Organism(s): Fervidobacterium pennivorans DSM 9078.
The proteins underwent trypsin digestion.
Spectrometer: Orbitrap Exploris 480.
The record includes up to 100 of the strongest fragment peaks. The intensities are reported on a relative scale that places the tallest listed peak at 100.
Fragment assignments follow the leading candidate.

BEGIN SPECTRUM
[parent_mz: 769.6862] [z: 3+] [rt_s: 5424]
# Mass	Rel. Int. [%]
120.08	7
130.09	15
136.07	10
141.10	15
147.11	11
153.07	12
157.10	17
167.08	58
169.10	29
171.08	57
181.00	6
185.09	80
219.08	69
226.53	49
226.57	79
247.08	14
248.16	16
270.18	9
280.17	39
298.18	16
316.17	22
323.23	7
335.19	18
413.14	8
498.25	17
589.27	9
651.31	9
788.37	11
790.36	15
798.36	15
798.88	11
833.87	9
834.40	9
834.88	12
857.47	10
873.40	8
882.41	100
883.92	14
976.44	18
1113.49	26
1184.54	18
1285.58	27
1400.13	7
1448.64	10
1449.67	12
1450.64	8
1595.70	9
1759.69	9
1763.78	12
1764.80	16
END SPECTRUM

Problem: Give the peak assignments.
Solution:
y1 147.11
y2 248.16
y3 335.19
y4 498.25
y6 790.36
y7 976.44
y8 1113.49
y9 1184.54
y10 1285.58
y11 1448.64
y12 1595.70
y12 2+ 798.36
y13 2+ 833.87
y14 1763.78
y14 2+ 882.41
b2 247.08
y1-NH3 130.09
y14-H2O 2+ 873.40
b4-H2O 413.14
a2 219.08
int(PA-CO) 141.10
int(PS-CO) 157.10
int(PS-H2O) 167.08
int(PA) 169.10
int(PS) 185.09
int(PSI-H2O) 280.17
int(PSI) 298.18
int(PAF) 316.17
int(PAFYTA) 651.31
Imm-F 120.08
Imm-Y 136.07

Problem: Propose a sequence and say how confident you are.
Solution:
1. DMPSIPAFYTAHWYEYSTK - 99%

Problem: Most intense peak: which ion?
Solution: The identity of the m/z 882.41 peak is y14 2+: the last 14 residues (PAFYTAHWYEYSTK), charge 2+.

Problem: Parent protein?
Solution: ABC-type dipeptide transport system, periplasmic component (Ferpe_0409, H9UAK6), residues 519 to 537.

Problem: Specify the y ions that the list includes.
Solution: y1, y2, y3, y4, y6, y7, y8, y9, y10, y11, y12, y13 and y14.